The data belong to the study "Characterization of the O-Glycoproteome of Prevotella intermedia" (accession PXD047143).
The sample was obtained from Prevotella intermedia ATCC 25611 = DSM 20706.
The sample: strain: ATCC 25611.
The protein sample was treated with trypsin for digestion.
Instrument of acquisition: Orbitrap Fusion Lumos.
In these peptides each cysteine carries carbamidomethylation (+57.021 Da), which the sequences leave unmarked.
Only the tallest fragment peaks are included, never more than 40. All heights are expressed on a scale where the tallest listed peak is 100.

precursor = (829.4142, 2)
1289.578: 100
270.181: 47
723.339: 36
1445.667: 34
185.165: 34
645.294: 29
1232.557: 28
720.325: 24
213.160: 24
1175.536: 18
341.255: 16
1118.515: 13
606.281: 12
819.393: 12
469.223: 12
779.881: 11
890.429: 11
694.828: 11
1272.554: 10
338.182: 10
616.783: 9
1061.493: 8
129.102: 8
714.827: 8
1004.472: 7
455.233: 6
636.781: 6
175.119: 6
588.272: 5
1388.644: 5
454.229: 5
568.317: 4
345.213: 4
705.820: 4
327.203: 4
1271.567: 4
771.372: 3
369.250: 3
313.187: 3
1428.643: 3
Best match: VIGVGGGGGNAVNHMYR
Confidence: 0.99
Modifications: none
Formula: C70H112N24O21S
Monoisotopic mass: 1656.8155 Da
Intensity explained: 93%
Protein match: Cell division protein FtsZ (ftsZ, A0A1P8JI24)
Residues: 24-40
Organism: Prevotella intermedia
Order not shown by the fragments: none
Peak identities: [(175.119, "y1"), (185.165, "a2"), (213.160, "b2"), (270.181, "b3"), (327.203, "internal IGVG"), (338.182, "y2"), (341.255, "a4"), (369.250, "b4"), (469.223, "y3"), (588.272, "y11(2+)"), (606.281, "y4"), (616.783, "y12(2+)"), (636.781, "y13-NH3(2+)"), (645.294, "y13(2+)"), (694.828, "y14(2+)"), (714.827, "y15-NH3(2+)"), (720.325, "y5"), (723.339, "y15(2+)"), (771.372, "y16-NH3(2+)"), (779.881, "y16(2+)"), (819.393, "y6"), (890.429, "y7"), (1004.472, "y8"), (1061.493, "y9"), (1118.515, "y10"), (1175.536, "y11"), (1232.557, "y12"), (1272.554, "y13-NH3"), (1289.578, "y13"), (1388.644, "y14"), (1428.643, "y15-NH3"), (1445.667, "y15")]